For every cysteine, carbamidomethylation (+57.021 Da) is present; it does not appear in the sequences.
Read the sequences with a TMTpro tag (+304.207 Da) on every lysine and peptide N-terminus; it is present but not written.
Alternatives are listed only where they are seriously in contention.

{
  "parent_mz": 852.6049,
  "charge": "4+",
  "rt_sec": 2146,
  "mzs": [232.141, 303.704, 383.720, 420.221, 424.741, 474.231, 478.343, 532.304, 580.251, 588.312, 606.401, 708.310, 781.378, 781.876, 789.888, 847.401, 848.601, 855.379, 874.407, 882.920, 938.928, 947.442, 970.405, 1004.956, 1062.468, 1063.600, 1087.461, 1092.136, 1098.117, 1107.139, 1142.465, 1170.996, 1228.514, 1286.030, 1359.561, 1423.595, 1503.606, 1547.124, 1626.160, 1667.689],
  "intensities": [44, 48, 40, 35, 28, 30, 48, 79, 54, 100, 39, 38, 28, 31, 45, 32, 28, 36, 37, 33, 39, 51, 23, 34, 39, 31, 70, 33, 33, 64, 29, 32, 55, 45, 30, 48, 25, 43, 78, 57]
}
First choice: RQCVPTEPCEDAEDDCGNDFQCSTGR
ID confidence: 99%
Formula: C127[13C]7H208N40[15N]2O54S4; Calculated monoisotopic mass: 3406.3879 Da; Cleavages seen: 19 of 25; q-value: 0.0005; Neutral mass: 3406.390 Da
Fragment matches: [(232.141, "y2"), (303.704, "c2^2"), (383.720, "c3^2"), (420.221, "y4"), (424.741, "b4^2"), (478.343, "c1"), (532.304, "c6^2"), (580.251, "y5"), (588.312, "b7^2"), (606.401, "c2"), (708.310, "y6"), (781.378, "b10^2"), (781.876, "b10^2+i"), (789.888, "c10^2"), (847.401, "c11^2"), (855.379, "y7"), (874.407, "b12^2"), (882.920, "c12^2"), (938.928, "b13^2"), (947.442, "c13^2"), (970.405, "y8"), (1004.956, "c14^2"), (1062.468, "c15^2"), (1063.600, "c6"), (1170.996, "c17^2")]

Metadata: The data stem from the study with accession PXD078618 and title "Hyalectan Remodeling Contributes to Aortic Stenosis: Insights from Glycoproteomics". The material is from Homo sapiens. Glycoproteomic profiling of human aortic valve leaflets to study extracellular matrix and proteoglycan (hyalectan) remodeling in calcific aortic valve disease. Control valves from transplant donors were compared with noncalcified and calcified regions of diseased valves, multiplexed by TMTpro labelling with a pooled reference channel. Conditions of this sample: material: aortic valve leaflet; extract: guanidine HCl extract, glycopeptide enriched (HILIC-Z); multiplexed groups: control valve, noncalcified and calcified regions of diseased valve, pooled reference. Protease for the digest: trypsin. MS2 spectra: EThcD, acquired on Orbitrap Ascend.